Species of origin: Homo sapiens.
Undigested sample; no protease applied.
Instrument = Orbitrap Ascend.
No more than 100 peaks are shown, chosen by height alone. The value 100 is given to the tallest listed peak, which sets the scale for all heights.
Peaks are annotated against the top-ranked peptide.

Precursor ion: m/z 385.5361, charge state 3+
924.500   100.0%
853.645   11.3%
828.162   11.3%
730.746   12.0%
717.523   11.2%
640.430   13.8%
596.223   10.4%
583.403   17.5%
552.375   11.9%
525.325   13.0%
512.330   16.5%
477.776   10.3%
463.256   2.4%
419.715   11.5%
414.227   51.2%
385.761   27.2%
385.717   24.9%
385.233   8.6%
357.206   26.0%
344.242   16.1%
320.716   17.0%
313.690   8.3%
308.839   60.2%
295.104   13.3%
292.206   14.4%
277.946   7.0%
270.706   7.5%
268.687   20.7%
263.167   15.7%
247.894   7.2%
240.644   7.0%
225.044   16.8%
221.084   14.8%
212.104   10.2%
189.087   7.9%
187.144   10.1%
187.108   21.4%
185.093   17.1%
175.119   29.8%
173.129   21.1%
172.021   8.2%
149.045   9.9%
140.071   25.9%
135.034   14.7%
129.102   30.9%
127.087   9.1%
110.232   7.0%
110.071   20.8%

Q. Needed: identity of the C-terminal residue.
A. Arginine, symbol R.

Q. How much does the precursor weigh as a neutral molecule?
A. The m/z less the proton mass (1.00728), all multiplied by 3, is 1153.586 Da.

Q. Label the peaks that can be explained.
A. y1+ = 175.119 | y4++ = 263.167 | y8+++ = 308.839 | y5++ = 313.690 | y6++ = 357.206 | y7++ = 414.227 | y4+ = 525.325 | y8+ = 924.500

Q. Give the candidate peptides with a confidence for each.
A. ETPNSTPPRR
Confidence in the match: 0.99